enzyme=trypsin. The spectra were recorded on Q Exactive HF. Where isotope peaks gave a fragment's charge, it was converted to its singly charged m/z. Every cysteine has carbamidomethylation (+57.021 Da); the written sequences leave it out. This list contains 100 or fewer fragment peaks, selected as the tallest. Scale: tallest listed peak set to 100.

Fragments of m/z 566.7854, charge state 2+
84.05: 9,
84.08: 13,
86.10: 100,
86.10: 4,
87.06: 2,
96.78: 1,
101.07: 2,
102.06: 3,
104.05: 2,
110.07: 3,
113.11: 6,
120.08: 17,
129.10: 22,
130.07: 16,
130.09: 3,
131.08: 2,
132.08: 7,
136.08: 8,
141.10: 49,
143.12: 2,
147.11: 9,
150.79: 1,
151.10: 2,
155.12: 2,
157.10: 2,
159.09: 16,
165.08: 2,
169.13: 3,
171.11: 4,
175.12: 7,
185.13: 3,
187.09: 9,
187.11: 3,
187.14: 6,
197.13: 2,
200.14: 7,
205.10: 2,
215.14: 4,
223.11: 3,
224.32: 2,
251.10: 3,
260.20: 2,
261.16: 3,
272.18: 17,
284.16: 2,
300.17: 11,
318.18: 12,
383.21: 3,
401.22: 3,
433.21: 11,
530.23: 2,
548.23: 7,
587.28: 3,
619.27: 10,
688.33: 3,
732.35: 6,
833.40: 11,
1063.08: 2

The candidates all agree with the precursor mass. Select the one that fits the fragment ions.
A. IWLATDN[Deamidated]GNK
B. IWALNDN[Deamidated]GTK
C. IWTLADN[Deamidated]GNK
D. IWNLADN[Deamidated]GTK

Option C. Number of matched b and y ions: 7 for A, 3 for B, 10 for C and 3 for D.

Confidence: 99%
Assignments: 84.08 (imm. K-NH3); 86.10 (imm. L/I); 87.06 (imm. N); 129.10 (y1-H2O); 130.09 (y1-NH3); 147.11 (y1); 159.09 (imm. W); 185.13 (int. LA); 187.14 (int. TL-CO); 197.13 (int. TL-H2O); 215.14 (int. TL); 261.16 (y2); 272.18 (a2); 300.17 (b2); 318.18 (y3); 383.21 (b3-H2O); 401.22 (b3); 433.21 (y4); 530.23 (y5-H2O); 548.23 (y5); 619.27 (y6); 732.35 (y7); 833.40 (y8)